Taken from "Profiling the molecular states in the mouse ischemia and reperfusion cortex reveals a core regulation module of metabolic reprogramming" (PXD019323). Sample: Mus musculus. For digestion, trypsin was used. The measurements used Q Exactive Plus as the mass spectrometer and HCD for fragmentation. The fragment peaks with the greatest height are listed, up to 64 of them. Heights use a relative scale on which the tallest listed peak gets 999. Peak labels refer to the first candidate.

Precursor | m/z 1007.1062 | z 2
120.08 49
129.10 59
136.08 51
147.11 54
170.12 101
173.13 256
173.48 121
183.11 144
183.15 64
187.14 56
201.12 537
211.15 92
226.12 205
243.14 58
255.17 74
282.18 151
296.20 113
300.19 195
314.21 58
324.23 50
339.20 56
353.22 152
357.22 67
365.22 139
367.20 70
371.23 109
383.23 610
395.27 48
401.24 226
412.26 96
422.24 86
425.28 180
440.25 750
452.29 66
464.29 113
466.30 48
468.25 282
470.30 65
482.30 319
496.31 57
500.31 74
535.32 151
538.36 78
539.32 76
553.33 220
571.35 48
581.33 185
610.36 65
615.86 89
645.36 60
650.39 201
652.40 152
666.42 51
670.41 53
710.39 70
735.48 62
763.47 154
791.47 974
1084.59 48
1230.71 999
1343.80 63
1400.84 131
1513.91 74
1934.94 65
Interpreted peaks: y10 (1230.71) | y7 (791.47) | PQK[+86.0368] internal (440.25) | b4-H2O (383.23) | b2 (201.12) | b5-H2O (482.30) | y4 (468.25) | a2 (173.13) | b4 (401.24) | IPQK[+86.0368] internal (553.33) | PQ internal (226.12) | PQK[+86.0368]PI internal (650.39) | b3 (300.19) | y5 (581.33) | K[+86.0368]PI internal (425.28) | PQK[+86.0368]PII internal (763.47) | b7-H2O (652.40) | b3-H2O (282.18) | b2-H2O (183.11) | LVT-H2O internal (296.20) | TVLG internal (371.23) | IP internal (211.15) | y10²⁺ (615.86) | K[+86.0368]PII internal (538.36) | b5 (500.31) | y13 (1513.91) | y3 (367.20) | IP-CO internal (183.15) | y11 (1343.80) | PIITGY internal (645.36) | y1-H2O (129.10) | LVT internal (314.21) | IPQ internal (339.20) | y1 (147.11) | b7 (670.41) | immonium Y (136.08) | PII internal (324.23)
First choice: SLVTVLGIPQK[+86.0368]PIITGYK
How sure: 90%
Matched intensity: 79%
Backbone bonds with an ion: 11 of 17
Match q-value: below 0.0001
Protein match: Cell adhesion molecule 3 (Cadm3, Q99N28)
Residues: 120-137
Neutral mass: 2012.198 Da
Order not shown by the fragments: S1-L2, L6-G7, P9-K11, P12-I13, G16-Y17